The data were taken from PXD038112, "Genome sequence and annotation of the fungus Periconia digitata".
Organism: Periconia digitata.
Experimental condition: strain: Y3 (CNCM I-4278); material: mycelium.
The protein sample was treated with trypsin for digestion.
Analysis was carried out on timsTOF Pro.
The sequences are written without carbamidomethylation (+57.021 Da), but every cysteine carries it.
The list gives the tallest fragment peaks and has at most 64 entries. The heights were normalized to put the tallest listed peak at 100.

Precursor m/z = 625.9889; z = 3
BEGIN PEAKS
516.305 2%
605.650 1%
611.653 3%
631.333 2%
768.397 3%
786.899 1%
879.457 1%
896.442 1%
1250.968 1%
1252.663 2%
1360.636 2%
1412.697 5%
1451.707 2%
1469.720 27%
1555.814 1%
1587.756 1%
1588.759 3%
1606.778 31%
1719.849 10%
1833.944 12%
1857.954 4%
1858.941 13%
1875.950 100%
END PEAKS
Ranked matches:
1. (carb)-LIHGGLSGTTQHDLVER: 85%
Mods: carbamylation on the N-terminus | Explained intensity: 83% | Backbone bonds with an ion: 10 of 16 | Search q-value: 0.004 | From protein: Plasma membrane ATPase (PDIGIT_LOCUS4221, A0A9W4U9B9) | Location: 639-655 | Organism: Periconia digitata | Precursor neutral mass: 1874.945 Da
Interpreted peaks:
516.305 → y4
631.333 → y5
768.397 → y6
786.899 → b15++
879.457 → b9
896.442 → y7
1360.636 → b13
1412.697 → y13
1451.707 → y14-H2O
1469.720 → y14
1588.759 → y15-H2O
1606.778 → y15
1719.849 → y16
1875.950 → precursor